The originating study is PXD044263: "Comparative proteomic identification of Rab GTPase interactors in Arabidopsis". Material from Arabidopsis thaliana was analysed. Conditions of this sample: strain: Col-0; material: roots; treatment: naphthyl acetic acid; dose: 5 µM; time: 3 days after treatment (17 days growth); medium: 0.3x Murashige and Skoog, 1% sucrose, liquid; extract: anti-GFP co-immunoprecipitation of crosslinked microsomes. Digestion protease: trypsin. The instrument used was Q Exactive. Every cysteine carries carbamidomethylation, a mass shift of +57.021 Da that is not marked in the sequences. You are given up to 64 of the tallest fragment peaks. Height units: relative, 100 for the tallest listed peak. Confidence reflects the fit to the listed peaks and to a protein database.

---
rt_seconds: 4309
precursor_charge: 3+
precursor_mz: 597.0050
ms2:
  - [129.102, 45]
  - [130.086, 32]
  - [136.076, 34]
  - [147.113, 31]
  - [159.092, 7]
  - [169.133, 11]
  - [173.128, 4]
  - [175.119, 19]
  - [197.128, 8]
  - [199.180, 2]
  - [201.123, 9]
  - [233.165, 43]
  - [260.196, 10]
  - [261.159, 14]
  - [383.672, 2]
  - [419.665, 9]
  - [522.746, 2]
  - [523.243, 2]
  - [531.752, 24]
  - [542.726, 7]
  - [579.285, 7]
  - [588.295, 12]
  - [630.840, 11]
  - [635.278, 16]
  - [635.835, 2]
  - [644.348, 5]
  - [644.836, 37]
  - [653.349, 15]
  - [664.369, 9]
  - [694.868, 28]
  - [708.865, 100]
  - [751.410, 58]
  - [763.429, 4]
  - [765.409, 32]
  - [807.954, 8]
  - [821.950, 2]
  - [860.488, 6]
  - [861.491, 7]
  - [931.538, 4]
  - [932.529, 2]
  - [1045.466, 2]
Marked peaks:
147.113 → y1
260.196 → y2
635.278 → b5
531.752 → b9++
588.295 → b10++
644.836 → b11++
708.865 → b12++
765.409 → b13++
821.950 → b14++
129.102 → y1-H2O
130.086 → y1-NH3
1045.466 → b9-NH3
522.746 → b9-H2O++
523.243 → b9-NH3++
579.285 → b10-H2O++
635.835 → b11-H2O++
136.076 → imm(Y)
Leading candidate: EAYRDVGRDLLQLLK
Reliability: 99%
Modifications: none
Chemical formula: C79H133N23O24
Calculated mass: 1787.9894 Da
Error: +2.1 ppm
Matched intensity: 57%
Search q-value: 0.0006
Residues the ladder does not order: E1-D5, V6-D9